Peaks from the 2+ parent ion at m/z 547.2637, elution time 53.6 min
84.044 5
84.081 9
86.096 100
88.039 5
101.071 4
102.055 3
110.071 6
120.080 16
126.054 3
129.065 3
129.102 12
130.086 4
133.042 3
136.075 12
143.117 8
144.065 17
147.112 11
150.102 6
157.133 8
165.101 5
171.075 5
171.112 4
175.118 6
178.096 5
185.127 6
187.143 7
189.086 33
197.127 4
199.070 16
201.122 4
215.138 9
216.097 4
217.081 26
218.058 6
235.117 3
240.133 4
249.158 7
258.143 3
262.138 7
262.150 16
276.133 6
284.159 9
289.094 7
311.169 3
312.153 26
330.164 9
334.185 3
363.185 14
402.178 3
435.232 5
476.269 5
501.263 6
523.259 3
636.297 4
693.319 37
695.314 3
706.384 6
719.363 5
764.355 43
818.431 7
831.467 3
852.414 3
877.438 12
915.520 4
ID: DTLAGC(cam)LTDK
How sure: 0.99
Mods: carbamidomethylation on C6
Chemical formula: C44H76N12O18S
Theoretical neutral mass: 1092.5121 Da
Intensity explained: 68%
Cleavages seen: 8 of 9
Protein match: Amine oxidase (LOC115589981, A0A671U7Z9)
Measured neutral mass: 1092.513 Da
Residues the ladder does not order: D1-T2
Fragment ions: 86.096 is L/I immonium, 764.355 is y7, 693.319 is y6, 189.086 is a2, 217.081 is b2, 312.153 is b3-H2O, 199.070 is b2-H2O, 363.185 is y3, 877.438 is y8, 129.102 is y1-H2O, 147.112 is y1, 215.138 is internal-TL, 330.164 is b3, 84.081 is K-NH3 immonium, 157.133 is internal-LA-CO, 187.143 is internal-TL-CO, 289.094 is internal-AGC(cam), 262.138 is y2, 185.127 is internal-LA, 218.058 is internal-GC(cam), 476.269 is y4, 88.039 is a1, 101.071 is internal-AG-CO, 197.127 is internal-TL-H2O, 130.086 is y1-NH3, 636.297 is y5, 129.065 is internal-AG, 133.042 is C(cam) immonium, 402.178 is internal-LAGC(cam)

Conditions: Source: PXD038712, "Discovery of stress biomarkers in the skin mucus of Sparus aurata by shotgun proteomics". The specimen is from Sparus aurata. Experimental condition: material: skin mucus; treatment: hypoxia. Digestion was done with trypsin. MS used: Q Exactive.